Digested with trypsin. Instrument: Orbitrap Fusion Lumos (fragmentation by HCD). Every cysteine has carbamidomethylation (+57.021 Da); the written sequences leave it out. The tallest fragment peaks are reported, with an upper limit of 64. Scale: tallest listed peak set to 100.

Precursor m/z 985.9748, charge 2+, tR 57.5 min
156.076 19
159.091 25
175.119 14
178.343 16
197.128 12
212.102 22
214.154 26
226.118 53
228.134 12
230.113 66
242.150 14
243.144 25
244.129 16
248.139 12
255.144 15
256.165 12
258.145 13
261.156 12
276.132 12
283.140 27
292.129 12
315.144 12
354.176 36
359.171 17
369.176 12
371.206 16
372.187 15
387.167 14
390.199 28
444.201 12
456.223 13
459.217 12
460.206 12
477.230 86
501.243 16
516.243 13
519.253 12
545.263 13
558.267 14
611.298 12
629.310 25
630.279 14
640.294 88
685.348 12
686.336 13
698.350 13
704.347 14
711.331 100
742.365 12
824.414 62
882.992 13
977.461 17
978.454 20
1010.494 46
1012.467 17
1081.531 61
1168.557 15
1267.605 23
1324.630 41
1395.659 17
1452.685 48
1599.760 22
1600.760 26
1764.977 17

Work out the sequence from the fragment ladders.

Precursor record: m/z 985.9748 | charge 2+ | neutral mass 1969.935 Da.

The y ions, taken from the C-terminus, build up from water plus a proton (19.018):
y? 390.199: +371.181 = unidentified residues
y? 477.230: +87.031 = S
y? 640.294: +163.064 = Y
y? 711.331: +71.037 = A
y? 824.414: +113.083 = L/I
y? 1010.494: +186.080 = W
y? 1081.531: +71.037 = A
y? 1267.605: +186.074 = W
y? 1324.630: +57.025 = G
y? 1395.659: +71.029 = A
y? 1452.685: +57.026 = G
y? 1599.760: +147.075 = F
Intact peptide (MH+) less the final y ion: 371.18 = unidentified residues

b series (read from the N-terminus; start 1.007, a proton):
b? 244.129: +243.122 = a gap consistent with D + K, or R + S
b? 372.187: +128.058 = Q
b? 519.253: +147.066 = F

Result: <243.122>QFGAGWAWLAYS<371.181>, incomplete where a mass is shown. Any L could be I.

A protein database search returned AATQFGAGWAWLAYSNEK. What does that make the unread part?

The gap of 243.122 is AAT, calculated 243.122.
The gap of 371.181 is NEK, calculated 371.180.
Total: 1969.932 Da calculated, 1969.935 Da from the precursor.

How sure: secure
Ions assigned:
| m/z | ion |
|---|---|
| 159.091 | Imm-W |
| 212.102 | internal TQ-H2O |
| 226.118 | b3-H2O |
| 230.113 | internal TQ |
| 244.129 | b3 |
| 248.139 | internal QF-CO |
| 258.145 | y2-H2O |
| 276.132 | internal QF |
| 315.144 | internal AGW |
| 354.176 | b4-H2O |
| 371.206 | internal AWL |
| 372.187 | b4 |
| 390.199 | y3 |
| 444.201 | internal WAW |
| 459.217 | y4-H2O |
| 460.206 | y4-NH3 |
| 477.230 | y4 |
| 501.243 | b5-H2O |
| 519.253 | b5 |
| 558.267 | b6-H2O |
| 629.310 | b7-H2O |
| 640.294 | y5 |
| 711.331 | y6 |
| 824.414 | y7 |
| 977.461 | prec-NH3 2+ |
| 1010.494 | y8 |
| 1081.531 | y9 |
| 1267.605 | y10 |
| 1324.630 | y11 |
| 1395.659 | y12 |
| 1452.685 | y13 |
| 1599.760 | y14 |
| 1600.760 | y14 M+1 |